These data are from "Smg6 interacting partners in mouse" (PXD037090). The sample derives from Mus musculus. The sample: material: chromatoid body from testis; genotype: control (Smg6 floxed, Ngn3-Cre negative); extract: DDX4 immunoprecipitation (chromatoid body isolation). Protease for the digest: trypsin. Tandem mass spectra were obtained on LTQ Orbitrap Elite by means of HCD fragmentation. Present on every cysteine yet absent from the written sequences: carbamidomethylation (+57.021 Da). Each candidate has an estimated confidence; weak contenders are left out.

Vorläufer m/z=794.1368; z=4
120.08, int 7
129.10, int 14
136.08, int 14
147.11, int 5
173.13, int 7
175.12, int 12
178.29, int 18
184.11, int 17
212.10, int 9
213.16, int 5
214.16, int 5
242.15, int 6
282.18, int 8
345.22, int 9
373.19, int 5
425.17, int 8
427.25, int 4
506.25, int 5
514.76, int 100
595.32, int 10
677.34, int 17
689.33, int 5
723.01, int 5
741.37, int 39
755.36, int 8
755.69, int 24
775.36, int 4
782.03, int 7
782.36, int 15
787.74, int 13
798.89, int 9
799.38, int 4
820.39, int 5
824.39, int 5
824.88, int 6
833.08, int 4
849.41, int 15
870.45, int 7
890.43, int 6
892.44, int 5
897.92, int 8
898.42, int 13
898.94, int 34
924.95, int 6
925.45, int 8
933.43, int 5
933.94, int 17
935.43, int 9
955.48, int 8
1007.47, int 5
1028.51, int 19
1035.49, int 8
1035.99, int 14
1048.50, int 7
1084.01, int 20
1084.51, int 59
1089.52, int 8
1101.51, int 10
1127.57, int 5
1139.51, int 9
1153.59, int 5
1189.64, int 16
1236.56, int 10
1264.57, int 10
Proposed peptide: KAGCFLPPDDYLVTDPEQEKNFSFSLR
Probability correct: 0.90
Not ruled out: n/a
Modified residues: only the fixed ones; Chemical formula: C143H213N35O45S; Mass error: +0.2 ppm; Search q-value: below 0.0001; Species: Mus musculus; Precursor neutral mass: 3172.518 Da
Peak assignments: 741.37 = y12++, 898.94 = y15++, 1028.51 = y17-NH3++, 677.34 = b6, 849.41 = y14++, 136.08 = Y immonium, 175.12 = y1, 1264.57 = b11, 1101.51 = b10, 798.89 = y13++, 955.48 = y16++, 425.17 = internal PPDD, 120.08 = b3-H2O++, 870.45 = y7, 890.43 = y15-NH3++, 689.33 = b12++, 833.08 = y21+++